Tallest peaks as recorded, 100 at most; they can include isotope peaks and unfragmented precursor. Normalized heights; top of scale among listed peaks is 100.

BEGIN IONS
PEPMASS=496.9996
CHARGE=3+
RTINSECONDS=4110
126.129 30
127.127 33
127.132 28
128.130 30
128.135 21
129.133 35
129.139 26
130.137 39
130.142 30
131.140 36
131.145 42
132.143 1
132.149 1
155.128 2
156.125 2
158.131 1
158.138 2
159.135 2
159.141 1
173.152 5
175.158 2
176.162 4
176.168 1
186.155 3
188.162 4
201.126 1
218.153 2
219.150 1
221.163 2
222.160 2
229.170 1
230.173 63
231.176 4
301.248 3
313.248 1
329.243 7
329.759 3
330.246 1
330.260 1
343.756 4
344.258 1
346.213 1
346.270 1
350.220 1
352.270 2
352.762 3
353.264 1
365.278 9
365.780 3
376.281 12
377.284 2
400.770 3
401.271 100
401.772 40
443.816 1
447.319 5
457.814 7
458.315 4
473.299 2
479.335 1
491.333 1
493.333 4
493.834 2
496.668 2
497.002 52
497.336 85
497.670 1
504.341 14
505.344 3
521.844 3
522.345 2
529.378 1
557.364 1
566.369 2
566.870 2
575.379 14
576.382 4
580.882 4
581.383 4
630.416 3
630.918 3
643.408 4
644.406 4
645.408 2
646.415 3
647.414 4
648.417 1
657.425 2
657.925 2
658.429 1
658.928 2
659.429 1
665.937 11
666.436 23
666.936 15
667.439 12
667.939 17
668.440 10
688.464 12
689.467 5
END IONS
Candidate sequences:
  (tmt)-VK(tmt)DIAGAK(tmt) (prob. 0.99)
Elemental formula: C59[13C]12H124N13[15N]3O17
Theoretical neutral mass: 1487.9644 Da
Mass error: +8.4 ppm
Intensity explained: 81%
Cleavages seen: 7 of 7
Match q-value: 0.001
Source protein: Putative cell wall binding repeat 2-containing protein (Dhaf_4483, B8FWI6)
Measured neutral mass: 1487.977 Da
Interpreted peaks: [(126.129, "reporter"), (127.127, "reporter"), (127.132, "reporter"), (128.130, "reporter"), (128.135, "reporter"), (129.133, "reporter"), (129.139, "reporter"), (130.137, "reporter"), (130.142, "reporter"), (131.140, "reporter"), (131.145, "reporter"), (132.143, "reporter 13C"), (132.149, "reporter 13C"), (230.173, "tag ion"), (231.176, "tag ion 13C"), (301.248, "a1"), (329.243, "b1"), (330.246, "b1 13C"), (343.756, "b2^2"), (344.258, "b2^2 13C"), (376.281, "y1"), (377.284, "y1 13C"), (401.271, "b3^2"), (401.772, "b3^2 13C"), (447.319, "y2"), (457.814, "b4^2"), (458.315, "b4^2 13C"), (473.299, "int(K(tmt)D)"), (493.333, "b5^2"), (493.834, "b5^2 13C"), (497.002, "prec^3"), (497.336, "prec^3 13C"), (497.670, "prec^3 13C2"), (504.341, "y3"), (505.344, "y3 13C"), (521.844, "b6^2"), (522.345, "b6^2 13C"), (557.364, "b7^2"), (575.379, "y4"), (576.382, "y4 13C"), (580.882, "y7^2"), (581.383, "y7^2 13C"), (657.425, "int(K(tmt)DIA)"), (658.429, "int(K(tmt)DIA) 13C"), (688.464, "y5"), (689.467, "y5 13C")]

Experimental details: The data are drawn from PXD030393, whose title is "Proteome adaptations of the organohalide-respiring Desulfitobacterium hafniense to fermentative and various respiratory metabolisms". The biological source of the sample is Desulfitobacterium hafniense DCB-2. Recorded for this sample: strain: DCB-2; material: cells; extract: OFF-Gel peptide fraction; fraction: 11. The proteins underwent trypsin digestion. Acquisition details: instrument Orbitrap Fusion Lumos, fragmentation HCD.